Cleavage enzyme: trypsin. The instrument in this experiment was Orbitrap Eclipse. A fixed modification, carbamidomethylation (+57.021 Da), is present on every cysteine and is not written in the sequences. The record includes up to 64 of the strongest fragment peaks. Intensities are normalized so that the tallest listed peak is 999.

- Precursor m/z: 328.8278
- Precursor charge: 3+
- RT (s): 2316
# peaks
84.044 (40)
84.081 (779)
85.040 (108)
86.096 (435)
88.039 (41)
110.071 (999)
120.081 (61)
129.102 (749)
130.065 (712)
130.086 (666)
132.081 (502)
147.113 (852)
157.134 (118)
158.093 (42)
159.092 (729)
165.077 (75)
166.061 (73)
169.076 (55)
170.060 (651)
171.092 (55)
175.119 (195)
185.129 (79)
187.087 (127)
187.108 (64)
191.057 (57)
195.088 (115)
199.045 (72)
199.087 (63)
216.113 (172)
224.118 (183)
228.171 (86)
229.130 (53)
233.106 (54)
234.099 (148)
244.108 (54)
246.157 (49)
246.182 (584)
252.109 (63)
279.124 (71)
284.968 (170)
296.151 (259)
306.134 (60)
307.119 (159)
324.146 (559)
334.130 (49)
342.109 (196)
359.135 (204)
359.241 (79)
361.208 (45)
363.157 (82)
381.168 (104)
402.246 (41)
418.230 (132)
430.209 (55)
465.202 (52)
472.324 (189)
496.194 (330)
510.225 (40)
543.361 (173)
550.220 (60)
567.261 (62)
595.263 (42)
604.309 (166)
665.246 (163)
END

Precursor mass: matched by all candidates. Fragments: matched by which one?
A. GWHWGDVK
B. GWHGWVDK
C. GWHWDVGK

A, i.e. GWHWGDVK. b and y ions matched: 7 for A, 5 for B and 5 for C.

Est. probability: 99%
Peak labels: immonium K-NH3 at 84.081, immonium D at 88.039, immonium H at 110.071, y1-H2O at 129.102, y1-NH3 at 130.086, y1 at 147.113, immonium W at 159.092, a2 at 216.113, y2-H2O at 228.171, b2 at 244.108, y2 at 246.182, internal-WGD at 359.135, y3 at 361.208, b3-H2O at 363.157, b3 at 381.168, y4 at 418.230, internal-HWGD at 496.194, internal-WHW at 510.225, y5 at 604.309